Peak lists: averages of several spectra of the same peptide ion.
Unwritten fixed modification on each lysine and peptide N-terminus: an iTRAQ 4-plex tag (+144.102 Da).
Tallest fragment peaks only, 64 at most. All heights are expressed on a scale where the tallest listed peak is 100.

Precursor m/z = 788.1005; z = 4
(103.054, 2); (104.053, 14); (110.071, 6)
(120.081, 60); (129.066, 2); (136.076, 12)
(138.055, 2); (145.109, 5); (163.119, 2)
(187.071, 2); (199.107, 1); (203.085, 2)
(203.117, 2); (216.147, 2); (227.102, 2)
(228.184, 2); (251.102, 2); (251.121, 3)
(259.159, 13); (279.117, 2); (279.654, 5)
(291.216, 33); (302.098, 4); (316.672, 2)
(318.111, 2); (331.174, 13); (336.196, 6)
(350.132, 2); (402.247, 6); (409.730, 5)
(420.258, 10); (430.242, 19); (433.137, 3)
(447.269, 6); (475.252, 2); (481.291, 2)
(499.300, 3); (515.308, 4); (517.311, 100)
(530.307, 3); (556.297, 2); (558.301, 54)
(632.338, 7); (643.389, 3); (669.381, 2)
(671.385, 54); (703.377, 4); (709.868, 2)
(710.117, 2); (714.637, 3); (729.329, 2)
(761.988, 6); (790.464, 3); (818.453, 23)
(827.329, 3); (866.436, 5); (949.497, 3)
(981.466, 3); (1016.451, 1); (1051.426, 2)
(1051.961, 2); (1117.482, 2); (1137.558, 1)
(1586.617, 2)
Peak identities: {"y1+ +K": 291.22, "y2+ +E": 420.26, "y3+ +P": 517.31, "y3++": 259.16, "y4+ +D": 632.34, "y4++": 316.67, "y5+ +A": 703.38, "y6+ +Y": 866.44, "y7+ +D": 981.47, "y9+ +GV": 1137.56, "b1+ +A": 216.15, "b2+ +D": 331.17, "b3+ +V": 430.24, "b4+ +Q": 558.30, "b5+ +L": 671.39, "b6+ +F": 818.45, "b7+ +M": 949.50, "b19+++": 761.99, "y3-H2O+": 499.30, "y17-H3PO4++": 1016.45, "y18-H3PO4++": 1051.96, "y19-H3PO4++": 1117.48, "a3+": 402.25, "a4+": 530.31, "a5+": 643.39, "a6+": 790.46, "int(AD)": 187.07, "int(PE-CO)": 199.11, "int(MA)": 203.09, "int(PE)": 227.10, "int(FM-CO)": 251.12, "int(FM)": 279.12, "int(ADD)": 302.10, "int(MAD)": 318.11, "int(DAY)": 350.13, "int(MADD)": 433.14, "imm. M": 104.05, "imm. H": 110.07, "imm. F": 120.08, "imm. Y": 136.08, "intact tag": 145.11}
Proposed sequence: ADVQLFMADDAYS(+79.97)HHSGVDYADPEK
ID confidence: tentative, 50%
Close rivals: ADVQLFMADDAYSHHS(+79.97)GVDYADPEK, tentative, 45%
Same sequence; the site is what is uncertain.

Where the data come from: This sample is of Mus musculus origin. Fragmentation | HCD.